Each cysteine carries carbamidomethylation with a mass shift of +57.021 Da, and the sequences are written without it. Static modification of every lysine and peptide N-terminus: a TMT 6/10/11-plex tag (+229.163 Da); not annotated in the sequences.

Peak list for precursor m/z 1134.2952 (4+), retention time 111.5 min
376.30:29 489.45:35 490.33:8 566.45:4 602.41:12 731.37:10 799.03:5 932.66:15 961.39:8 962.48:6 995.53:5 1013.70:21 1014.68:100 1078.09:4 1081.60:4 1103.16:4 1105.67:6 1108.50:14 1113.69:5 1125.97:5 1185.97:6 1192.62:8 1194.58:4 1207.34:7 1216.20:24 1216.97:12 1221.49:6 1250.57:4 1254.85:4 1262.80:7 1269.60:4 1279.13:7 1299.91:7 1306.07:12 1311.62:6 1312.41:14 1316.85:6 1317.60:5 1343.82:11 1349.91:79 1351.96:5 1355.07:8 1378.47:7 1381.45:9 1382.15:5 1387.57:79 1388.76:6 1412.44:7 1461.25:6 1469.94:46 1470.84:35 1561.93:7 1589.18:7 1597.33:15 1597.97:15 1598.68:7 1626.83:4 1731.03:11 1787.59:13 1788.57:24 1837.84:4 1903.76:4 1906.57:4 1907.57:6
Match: RTFQQIQEEEDDDYPGSYS[Phospho]PQDPSAGPLLTEELIK, moderate, 70%; alternatively RTFQQIQEEEDDDYPGS[Phospho]YSPQDPSAGPLLTEELIK, very weak, 15%
The site of the modification is ambiguous.
Protein: Regulation of nuclear pre-mRNA domain-containing protein 1B (Rprd1b, Q9CSU0)
Organism: Mus musculus
Measured neutral mass: 4533.152 Da
Annotated peaks for the first candidate:
mz,ion
376.30,y1
489.45,y2
490.33,y2 iso1
566.45,b7 2+
602.41,y3
731.37,y4
799.03,y13 2+
932.66,b13 2+
1113.69,b7-H2O
1216.20,b18 2+
1250.57,b19-H3PO4 2+
1254.85,y21 2+
1299.91,b19 2+
1412.44,b21 2+
1469.94,b22 2+
1561.93,b24 2+
1597.33,b25 2+
1731.03,b28 2+
1787.59,b29 2+

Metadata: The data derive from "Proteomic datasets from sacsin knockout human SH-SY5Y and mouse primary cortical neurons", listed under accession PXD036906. Sampled organism(s): Mus musculus. Peptides were generated by digestion with trypsin. The spectra were recorded with CID fragmentation. Fragment m/z values are accurate only to about 0.5.